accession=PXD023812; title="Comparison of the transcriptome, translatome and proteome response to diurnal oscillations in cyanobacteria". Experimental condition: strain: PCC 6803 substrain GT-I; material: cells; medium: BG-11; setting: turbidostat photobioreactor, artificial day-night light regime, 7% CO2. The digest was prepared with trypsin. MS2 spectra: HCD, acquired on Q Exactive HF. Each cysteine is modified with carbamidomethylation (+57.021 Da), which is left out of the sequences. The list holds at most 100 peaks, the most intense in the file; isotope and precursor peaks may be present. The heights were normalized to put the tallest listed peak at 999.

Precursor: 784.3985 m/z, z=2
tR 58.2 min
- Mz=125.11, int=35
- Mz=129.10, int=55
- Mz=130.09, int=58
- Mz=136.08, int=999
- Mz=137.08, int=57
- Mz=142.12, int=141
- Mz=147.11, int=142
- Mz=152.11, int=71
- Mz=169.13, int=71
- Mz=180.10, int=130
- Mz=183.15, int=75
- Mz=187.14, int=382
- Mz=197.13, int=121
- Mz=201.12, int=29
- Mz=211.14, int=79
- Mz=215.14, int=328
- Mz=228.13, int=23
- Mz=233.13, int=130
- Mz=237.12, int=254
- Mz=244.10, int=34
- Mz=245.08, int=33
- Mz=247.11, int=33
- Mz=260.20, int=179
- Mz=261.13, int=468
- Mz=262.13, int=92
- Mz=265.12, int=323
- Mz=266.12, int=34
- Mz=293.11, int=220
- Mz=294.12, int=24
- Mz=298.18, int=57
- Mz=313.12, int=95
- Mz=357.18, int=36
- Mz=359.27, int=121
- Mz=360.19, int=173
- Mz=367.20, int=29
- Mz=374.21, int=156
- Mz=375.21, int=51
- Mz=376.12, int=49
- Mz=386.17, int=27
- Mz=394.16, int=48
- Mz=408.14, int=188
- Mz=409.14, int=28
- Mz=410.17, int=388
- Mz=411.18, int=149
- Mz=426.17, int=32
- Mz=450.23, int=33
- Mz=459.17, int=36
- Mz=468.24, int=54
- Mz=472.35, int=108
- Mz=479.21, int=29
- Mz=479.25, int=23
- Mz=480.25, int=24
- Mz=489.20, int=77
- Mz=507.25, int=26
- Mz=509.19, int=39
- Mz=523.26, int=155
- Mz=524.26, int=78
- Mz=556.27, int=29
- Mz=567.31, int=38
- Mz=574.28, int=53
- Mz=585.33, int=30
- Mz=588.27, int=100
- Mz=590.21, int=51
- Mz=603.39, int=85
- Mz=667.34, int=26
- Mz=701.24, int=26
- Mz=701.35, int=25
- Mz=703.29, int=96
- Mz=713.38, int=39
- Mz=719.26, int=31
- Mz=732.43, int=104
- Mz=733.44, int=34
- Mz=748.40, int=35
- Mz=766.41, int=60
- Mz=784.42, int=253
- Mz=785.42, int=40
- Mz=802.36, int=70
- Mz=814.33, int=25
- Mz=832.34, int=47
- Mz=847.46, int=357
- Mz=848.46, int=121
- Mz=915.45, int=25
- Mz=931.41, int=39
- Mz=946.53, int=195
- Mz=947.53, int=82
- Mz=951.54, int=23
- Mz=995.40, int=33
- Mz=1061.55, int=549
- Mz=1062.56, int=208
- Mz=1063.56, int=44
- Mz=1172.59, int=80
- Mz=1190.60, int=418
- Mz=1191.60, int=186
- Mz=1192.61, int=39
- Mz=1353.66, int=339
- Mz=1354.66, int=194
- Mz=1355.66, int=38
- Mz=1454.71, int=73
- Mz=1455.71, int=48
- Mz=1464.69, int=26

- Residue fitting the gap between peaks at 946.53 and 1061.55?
  The gap amounts to 115.02; the matching residue is aspartate (D) at residue mass 115.03.

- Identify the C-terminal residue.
  Residue: lysine (K).

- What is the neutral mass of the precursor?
  First m/z − 1.00728, then × 2: 1566.782 Da.

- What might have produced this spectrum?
  LTYEDVDEMLVLK - very strong, 99%

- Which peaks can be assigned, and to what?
  y1-H2O 129.10; y1-NH3 130.09; imm Y 136.08; imm Y+i 137.08; y1 147.11; a2 187.14; b2-H2O 197.13; b2 215.14; int. TY-CO 237.12; int. ED 245.08; int. TY-H2O 247.11; y2 260.20; int. TY 265.12; int. TY+i 266.12; int. YE 293.11; int. YE+i 294.12; y3 359.27; b3-H2O 360.19; int. DEM 376.12; int. TYE 394.16; int. YED 408.14; int. YED+i 409.14; int. EDVD 459.17; y4 472.35; a4 479.25; int. DEML 489.20; b4 507.25; int. TYED 509.19; y5 603.39; y6 732.43; y6+i 733.44; y7 847.46; y7+i 848.46; y8 946.53; y8+i 947.53; y9 1061.55; y9+i 1062.56; y9+2i 1063.56; y10-H2O 1172.59; y10 1190.60; y10+i 1191.60; y10+2i 1192.61; y11 1353.66; y11+i 1354.66; y11+2i 1355.66; y12 1454.71; y12+i 1455.71

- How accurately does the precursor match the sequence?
  Calculated m/z: 784.3998; error: -1.7 ppm.